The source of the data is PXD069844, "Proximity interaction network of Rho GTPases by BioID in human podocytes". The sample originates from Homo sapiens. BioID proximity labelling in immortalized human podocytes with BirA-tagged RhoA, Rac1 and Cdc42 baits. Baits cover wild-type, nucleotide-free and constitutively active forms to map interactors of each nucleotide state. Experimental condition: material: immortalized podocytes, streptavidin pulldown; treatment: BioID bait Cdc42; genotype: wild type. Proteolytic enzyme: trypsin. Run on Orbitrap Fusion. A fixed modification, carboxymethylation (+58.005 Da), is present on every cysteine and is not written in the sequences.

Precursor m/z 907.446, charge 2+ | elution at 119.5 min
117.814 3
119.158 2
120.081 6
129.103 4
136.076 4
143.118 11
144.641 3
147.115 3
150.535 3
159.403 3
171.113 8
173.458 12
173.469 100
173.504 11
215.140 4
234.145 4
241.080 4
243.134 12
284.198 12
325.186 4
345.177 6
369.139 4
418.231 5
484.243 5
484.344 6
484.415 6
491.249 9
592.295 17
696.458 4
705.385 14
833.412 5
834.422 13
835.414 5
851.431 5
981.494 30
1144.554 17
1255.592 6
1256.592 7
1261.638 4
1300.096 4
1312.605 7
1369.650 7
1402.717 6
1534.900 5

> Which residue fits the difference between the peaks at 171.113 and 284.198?
The step is 113.085; leucine or isoleucine (L/I) has residue mass 113.084 and matches it.

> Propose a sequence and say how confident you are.
GLLEEQYFELTQESK - 99%

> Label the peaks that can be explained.
120.081 = immonium F; 129.103 = y1-H2O; 136.076 = immonium Y; 143.118 = a2; 147.115 = y1; 171.113 = b2; 215.140 = LT internal; 234.145 = y2; 243.134 = LE internal; 284.198 = b3; 345.177 = y3-H2O; 491.249 = y4; 592.295 = y5; 705.385 = y6; 833.412 = b7; 834.422 = y7; 981.494 = y8; 1144.554 = y9; 1255.592 = y10-NH3; 1256.592 = y10-NH3 isotope

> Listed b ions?
b2, b3 and b7.

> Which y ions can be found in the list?
y1, y2, y4, y5, y6, y7, y8 and y9.

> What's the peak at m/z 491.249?
The ion y4 gives the peak at m/z 491.249; it corresponds to the last 4 residues (QESK), charge 1+.

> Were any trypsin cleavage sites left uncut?
None.